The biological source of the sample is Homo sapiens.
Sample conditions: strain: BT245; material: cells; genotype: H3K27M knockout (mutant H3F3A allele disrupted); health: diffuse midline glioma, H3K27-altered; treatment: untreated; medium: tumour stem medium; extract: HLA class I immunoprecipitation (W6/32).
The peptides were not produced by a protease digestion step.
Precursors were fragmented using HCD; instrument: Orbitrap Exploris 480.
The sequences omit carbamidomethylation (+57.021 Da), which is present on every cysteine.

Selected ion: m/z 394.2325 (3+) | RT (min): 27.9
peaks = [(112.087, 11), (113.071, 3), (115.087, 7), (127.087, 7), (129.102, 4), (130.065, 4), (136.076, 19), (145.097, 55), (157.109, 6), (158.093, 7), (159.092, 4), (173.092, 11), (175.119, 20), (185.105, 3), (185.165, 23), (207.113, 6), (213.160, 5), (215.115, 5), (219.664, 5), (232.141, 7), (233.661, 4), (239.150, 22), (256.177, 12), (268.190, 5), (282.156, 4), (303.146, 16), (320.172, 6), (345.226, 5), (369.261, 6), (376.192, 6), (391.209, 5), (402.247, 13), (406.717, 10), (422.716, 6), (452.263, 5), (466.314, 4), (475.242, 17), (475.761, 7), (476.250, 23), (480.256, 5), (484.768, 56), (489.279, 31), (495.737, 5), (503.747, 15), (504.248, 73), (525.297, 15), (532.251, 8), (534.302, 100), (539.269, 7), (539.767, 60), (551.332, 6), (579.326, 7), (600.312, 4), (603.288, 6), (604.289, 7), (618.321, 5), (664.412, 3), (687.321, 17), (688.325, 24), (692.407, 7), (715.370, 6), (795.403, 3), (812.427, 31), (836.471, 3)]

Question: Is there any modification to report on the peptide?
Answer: Nope.

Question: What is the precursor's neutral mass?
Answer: That works out to 1179.676 Da: (m/z − 1.00728) × 3.

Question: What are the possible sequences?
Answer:
  IVRPPESGLGR (prob. 99%)

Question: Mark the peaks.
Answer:
534.30: y10++
484.77: y9++
489.28: y5
812.43: y8
185.17: a2
476.25: y9-NH3++
175.12: y1
525.30: y10-H2O++
402.25: y4
256.18: int(VR)
112.09: imm(R-NH3)
406.72: y8++
232.14: y2
158.09: y1-NH3
475.76: y9-H2O++
692.41: b6
157.11: y1-H2O
369.26: b3
715.37: y7
480.26: int(RPPE)
215.12: y2-NH3
345.23: y3
618.32: y6
213.16: b2
466.31: b4
600.31: y6-H2O
233.66: b4++
795.40: y8-NH3
664.41: a6
836.47: b8

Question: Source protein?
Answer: Epidermal growth factor receptor kinase substrate 8 (EPS8, Q12929), residues 587 to 597.

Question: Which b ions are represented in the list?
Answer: b2, b3, b4, b6 and b8.

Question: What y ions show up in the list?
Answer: y1, y2, y3, y4, y5, y6, y7, y8, y9 and y10.